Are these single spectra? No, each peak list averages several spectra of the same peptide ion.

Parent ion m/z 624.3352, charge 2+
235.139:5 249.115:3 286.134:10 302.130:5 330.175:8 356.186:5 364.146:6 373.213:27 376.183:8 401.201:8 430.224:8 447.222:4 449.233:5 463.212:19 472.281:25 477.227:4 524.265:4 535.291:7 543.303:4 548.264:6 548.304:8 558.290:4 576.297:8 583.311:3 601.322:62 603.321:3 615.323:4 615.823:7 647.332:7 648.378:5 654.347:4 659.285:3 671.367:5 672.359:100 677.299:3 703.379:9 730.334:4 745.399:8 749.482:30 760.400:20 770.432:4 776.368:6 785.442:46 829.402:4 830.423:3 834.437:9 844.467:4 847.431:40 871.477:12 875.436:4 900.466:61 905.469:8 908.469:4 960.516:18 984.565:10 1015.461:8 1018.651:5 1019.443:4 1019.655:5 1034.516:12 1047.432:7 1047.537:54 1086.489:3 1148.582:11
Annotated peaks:
373.213  y3 +PTR
472.281  y4 +V
601.322  y5 +E
672.359  y6 +A
785.442  y7 +L
900.466  y8 +D
1047.537  y9 +F
524.265  y9++
1148.582  y10 +T
463.212  b4
576.297  b5 +L
647.332  b6 +A
776.368  b7 +E
875.436  b8 +V
356.186  y3-NH3
583.311  y5-H2O
654.347  y6-H2O
330.175  b3-H2O
558.290  b5-H2O
548.304  a5
615.323  precursor-H2O++
615.823  precursor-NH3++
249.115  int(TF)
364.146  int(TFD)
376.183  int(FDL)
447.222  int(FDLA)
477.227  int(TFDL)
Rank 1: VTFDLAEVPTR
Estimated confidence: 0.99
Mods: none; Theoretical neutral mass: 1246.6558 Da; Explained intensity: 62%; Cleavages seen: 8 of 10

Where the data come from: Material from Zea mays was analysed. How were the ions fragmented? By CID.